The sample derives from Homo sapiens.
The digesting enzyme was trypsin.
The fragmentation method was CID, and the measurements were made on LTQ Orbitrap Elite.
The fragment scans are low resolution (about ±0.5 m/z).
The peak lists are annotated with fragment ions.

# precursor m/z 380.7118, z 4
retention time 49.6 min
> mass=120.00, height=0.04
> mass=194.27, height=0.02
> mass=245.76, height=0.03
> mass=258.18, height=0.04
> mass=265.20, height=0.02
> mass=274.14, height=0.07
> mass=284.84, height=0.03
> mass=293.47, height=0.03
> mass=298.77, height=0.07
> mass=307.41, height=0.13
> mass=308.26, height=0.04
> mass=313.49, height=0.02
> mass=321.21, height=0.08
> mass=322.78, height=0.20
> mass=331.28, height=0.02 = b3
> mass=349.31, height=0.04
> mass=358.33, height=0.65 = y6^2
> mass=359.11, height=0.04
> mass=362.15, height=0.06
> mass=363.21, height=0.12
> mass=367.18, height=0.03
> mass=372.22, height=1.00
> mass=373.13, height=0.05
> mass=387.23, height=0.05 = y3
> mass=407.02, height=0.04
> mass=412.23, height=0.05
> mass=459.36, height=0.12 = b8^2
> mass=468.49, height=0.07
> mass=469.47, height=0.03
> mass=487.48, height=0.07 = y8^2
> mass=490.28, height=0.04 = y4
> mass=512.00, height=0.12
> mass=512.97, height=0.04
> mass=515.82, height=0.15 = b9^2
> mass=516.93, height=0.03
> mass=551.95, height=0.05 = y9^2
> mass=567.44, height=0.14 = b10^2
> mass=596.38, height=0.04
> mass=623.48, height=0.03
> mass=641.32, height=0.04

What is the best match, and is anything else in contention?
{"RSSSEEKLLCLVR": "confident"}